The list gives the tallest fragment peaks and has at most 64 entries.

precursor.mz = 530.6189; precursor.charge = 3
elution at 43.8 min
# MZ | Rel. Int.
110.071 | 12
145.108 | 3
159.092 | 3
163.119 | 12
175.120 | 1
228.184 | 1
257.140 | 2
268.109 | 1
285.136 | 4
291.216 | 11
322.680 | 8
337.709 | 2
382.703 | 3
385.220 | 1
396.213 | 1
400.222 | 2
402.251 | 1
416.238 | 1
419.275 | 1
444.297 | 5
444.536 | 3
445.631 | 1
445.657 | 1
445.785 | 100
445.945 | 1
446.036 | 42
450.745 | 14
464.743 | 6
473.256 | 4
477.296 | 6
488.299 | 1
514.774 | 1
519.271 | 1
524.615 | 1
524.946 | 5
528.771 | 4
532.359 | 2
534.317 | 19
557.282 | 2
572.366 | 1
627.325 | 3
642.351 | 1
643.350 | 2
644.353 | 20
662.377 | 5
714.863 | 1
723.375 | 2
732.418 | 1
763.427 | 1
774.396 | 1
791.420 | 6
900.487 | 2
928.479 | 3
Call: (+144.10)-DRLDFHQGWK(+144.10)
ID confidence: 99%
Alternatives: none in contention
Mods: an iTRAQ 4-plex tag on the N-terminus and an iTRAQ 4-plex tag on K10
Species: Homo sapiens
Observed mass: 1588.835 Da
Annotation: y1 +K(+144.10) at 291.216 | y2 +W at 477.296 | y3 +G at 534.317 | y4 +Q at 662.377 | y5++ +H at 400.222 | b2 +(+144.10)-DR at 416.238 | b4 +LD at 644.353 | b4++ at 322.680 | b5 +F at 791.420 | b5++ at 396.213 | b6 +H at 928.479 | b6++ at 464.743 | b7++ +Q at 528.771 | b8++ +G at 557.282 | b4-NH3 at 627.325 | b5-NH3 at 774.396 | a5 at 763.427 | a6 at 900.487 | precursor-H2O+++ at 524.615 | precursor-NH3+++ at 524.946 | int. RLD at 385.220 | immonium H at 110.071 | immonium W at 159.092 | cleaved tag at 145.108

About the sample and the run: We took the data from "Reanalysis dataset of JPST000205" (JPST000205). The sample analysed here came from Homo sapiens. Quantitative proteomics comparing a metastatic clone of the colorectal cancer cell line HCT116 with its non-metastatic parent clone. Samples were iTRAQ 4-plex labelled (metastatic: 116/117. Experimental condition: strain: HCT116; material: cells; health: colorectal cancer; itraq mix: metastatic clone (116, 117) vs non-metastatic parent clone (114, 115). The protein sample was treated with trypsin for digestion. Instrument for these spectra: LTQ Orbitrap Velos.